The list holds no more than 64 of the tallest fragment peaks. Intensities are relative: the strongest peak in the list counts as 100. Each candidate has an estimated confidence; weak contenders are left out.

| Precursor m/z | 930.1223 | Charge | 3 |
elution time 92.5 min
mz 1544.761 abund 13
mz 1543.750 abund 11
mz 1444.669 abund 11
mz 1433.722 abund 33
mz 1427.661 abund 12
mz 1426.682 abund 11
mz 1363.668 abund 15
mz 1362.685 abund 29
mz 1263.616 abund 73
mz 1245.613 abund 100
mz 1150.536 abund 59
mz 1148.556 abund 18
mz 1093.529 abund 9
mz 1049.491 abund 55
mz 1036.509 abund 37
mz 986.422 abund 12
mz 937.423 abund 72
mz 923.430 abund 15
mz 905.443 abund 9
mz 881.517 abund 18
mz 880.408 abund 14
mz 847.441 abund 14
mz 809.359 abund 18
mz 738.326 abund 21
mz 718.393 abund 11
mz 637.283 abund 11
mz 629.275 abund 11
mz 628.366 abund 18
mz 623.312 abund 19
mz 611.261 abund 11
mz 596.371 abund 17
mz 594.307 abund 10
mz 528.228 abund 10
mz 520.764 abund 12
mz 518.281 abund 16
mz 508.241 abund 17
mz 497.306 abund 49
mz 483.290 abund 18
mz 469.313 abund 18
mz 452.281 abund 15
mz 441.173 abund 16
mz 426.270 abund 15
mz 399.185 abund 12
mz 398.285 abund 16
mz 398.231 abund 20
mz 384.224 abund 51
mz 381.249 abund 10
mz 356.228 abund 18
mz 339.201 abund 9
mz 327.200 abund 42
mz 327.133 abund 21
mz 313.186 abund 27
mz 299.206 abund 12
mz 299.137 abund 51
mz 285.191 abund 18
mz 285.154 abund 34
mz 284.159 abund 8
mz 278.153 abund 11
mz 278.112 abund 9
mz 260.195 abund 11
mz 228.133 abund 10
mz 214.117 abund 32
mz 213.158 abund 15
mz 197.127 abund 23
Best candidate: YYNVVFHIGSTYVPVSDETVEELK (high)
Modifications: none; Formula: C129H190N28O41; Calculated monoisotopic mass: 2787.3643 Da; Precursor mass error: -6.9 ppm; Share of listed intensity explained: 42%; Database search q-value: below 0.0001; Source protein: Uncharacterized protein (NITMOv2_4858, A0A0K2GJV9); Location: 14-37; Protein's organism: Nitrospira moscoviensis; Observed mass: 2787.345 Da; Residues whose order the peaks leave open: V4-H7, S10-Y12, S16-D17, T19-V20, L23-K24
Assigned peaks: y11 (1245.613), b11-H2O (1263.616), y9 (1049.491), a2 (299.137), b8 (1036.509), NVV internal (313.186), b2 (327.133), y11++ (623.312), y10 (1148.556), y4 (518.281), b3 (441.173), b7 (923.430), y7 (847.441), b13 M+1 (1544.761), PVSD internal (399.185), b12-NH3 (1427.661), PVSDET internal (629.275), b12 (1444.669), y6 (718.393), b12-H2O (1426.682), y2 (260.195), b13 (1543.750), PVSDE internal (528.228), b9 (1093.529), b7-H2O (905.443), PVS internal (284.159)
Further peaks fit a co-eluting peptide: IVGGVAVINVGAATETEMK, charge 2, m/z 930.00; its peaks: b2 (213.158), y2 (278.153), b4 (327.200), b5 (426.270), b6 (497.306), y4 (508.241), b7 (596.371), y5 (637.283), y6 (738.326), y8 (880.408), y9 (937.423), y11 (1150.536), y13 (1362.685), y14 (1433.722)

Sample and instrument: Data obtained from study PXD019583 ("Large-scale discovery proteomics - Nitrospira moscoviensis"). Source species: Nitrospira moscoviensis. Sample conditions: run type: fraction series; strain: M-1; genome: NZ_CP011801.1; material: cells; medium: NOB mineral salts medium with nitrite; setting: membrane bioreactor, steady state; extract: soluble protein fraction, high pH reversed-phase fractionated; fraction: high pH fraction 6. The sample was digested using trypsin. The measurements were made on Q Exactive.